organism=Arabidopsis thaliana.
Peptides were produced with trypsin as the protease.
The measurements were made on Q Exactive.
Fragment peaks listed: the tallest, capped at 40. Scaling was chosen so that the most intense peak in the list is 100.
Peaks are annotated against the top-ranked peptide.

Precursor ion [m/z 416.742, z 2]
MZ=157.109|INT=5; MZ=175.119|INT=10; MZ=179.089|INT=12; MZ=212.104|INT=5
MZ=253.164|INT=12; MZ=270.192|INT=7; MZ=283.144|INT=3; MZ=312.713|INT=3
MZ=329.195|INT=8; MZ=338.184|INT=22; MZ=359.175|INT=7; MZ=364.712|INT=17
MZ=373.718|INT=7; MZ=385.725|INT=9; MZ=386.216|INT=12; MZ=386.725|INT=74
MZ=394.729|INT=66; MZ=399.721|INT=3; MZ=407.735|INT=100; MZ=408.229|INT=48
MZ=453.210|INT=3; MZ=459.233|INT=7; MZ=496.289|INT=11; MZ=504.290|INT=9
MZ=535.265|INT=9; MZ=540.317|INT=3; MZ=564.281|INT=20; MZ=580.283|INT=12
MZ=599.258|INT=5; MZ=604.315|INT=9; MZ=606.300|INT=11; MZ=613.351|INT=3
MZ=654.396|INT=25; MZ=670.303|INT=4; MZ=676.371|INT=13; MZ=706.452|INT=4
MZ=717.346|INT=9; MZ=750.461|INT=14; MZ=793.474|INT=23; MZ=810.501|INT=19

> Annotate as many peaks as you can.
175.119 is y1 | 329.195 is y3 | 676.371 is y6 | 270.192 is b2 | 504.290 is b4 | 157.109 is y1-18 | 253.164 is b2-17 | 407.735 is p-18(2+) | 408.229 is p-17(2+)

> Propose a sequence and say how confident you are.
RLYAPGR (high)

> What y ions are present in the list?
y1, y3 and y6.

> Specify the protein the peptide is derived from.
FBD domain-containing protein (C24_LOCUS15127, A0A5S9XJU6), residues 675 to 681 (shared; other genes: 10).